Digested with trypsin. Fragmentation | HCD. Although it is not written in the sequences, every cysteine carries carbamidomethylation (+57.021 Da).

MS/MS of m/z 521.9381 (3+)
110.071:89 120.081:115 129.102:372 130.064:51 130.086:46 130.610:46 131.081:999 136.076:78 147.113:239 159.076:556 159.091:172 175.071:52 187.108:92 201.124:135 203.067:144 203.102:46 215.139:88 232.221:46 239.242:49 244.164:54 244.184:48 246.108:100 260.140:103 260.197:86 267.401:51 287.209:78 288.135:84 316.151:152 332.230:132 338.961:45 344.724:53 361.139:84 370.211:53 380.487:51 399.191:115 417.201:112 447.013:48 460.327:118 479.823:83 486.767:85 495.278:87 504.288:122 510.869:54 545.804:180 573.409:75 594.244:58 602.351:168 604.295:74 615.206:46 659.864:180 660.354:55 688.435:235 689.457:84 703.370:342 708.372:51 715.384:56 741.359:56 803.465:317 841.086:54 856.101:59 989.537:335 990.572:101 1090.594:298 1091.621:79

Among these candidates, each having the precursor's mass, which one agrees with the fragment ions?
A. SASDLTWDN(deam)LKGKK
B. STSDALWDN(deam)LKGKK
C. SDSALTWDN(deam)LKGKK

It is A, SASDLTWDN(deam)LKGKK. The matched b and y ions number 18 for A, 10 for B and 15 for C.

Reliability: 0.99
Fragment ions:
129.102 y1-H2O
130.086 y1-NH3
131.081 a2
147.113 y1
159.076 b2
159.091 imm W
175.071 internal SD-CO
203.067 internal SD
215.139 internal LT
246.108 b3
260.140 internal TW-CO
287.209 y5++
288.135 internal TW
316.151 internal SDL
332.230 y3
344.724 y6++
361.139 b4
417.201 internal SDLT
460.327 y4
486.767 y8-NH3++
495.278 y8++
545.804 y9++
573.409 y5
602.351 y10++
659.864 y11++
688.435 y6
703.370 y12++
803.465 y7
989.537 y8
1090.594 y9